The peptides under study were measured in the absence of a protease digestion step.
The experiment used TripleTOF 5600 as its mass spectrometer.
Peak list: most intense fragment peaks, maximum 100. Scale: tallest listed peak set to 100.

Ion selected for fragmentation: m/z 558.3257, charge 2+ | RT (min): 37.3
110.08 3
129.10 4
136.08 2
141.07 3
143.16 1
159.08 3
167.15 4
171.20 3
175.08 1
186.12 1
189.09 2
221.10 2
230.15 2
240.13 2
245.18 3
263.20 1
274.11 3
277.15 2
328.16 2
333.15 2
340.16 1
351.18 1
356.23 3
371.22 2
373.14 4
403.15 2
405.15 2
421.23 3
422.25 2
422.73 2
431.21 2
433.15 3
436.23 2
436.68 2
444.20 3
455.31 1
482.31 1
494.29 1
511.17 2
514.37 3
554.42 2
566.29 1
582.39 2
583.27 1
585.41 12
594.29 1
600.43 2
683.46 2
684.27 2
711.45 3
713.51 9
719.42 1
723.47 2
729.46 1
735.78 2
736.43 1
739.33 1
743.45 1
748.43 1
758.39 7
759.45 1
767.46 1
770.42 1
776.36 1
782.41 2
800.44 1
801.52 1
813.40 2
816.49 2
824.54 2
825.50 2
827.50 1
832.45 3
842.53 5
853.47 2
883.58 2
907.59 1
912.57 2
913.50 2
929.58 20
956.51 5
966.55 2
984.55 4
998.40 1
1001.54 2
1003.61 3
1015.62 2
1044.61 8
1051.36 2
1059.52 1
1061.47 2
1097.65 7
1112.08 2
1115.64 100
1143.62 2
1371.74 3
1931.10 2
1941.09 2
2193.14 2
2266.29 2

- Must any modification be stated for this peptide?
  Nope.

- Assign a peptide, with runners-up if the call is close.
  1. ADSEKARLLL (confidence 0.99)

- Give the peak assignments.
  245.18 is y2; 514.37 is y4; 585.41 is y5; 713.51 is y6; 929.58 is y8; 1044.61 is y9; 274.11 is b3; 403.15 is b4; 758.39 is b7; 436.23 is b8^2+; 984.55 is b9; 824.54 is y7-18; 912.57 is y8-17; 853.47 is b8-18; 966.55 is b9-18; 1115.64 is precursor

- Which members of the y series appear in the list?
  y2, y4, y5, y6, y8 and y9.

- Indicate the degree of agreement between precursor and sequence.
  Compared with the calculated m/z (558.3246), the error amounts to +2.0 ppm.

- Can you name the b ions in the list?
  b3, b4, b7, b8 and b9.

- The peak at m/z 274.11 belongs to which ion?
  mz=274.11; ion=b3; description=the first 3 residues (ADS), charge 1+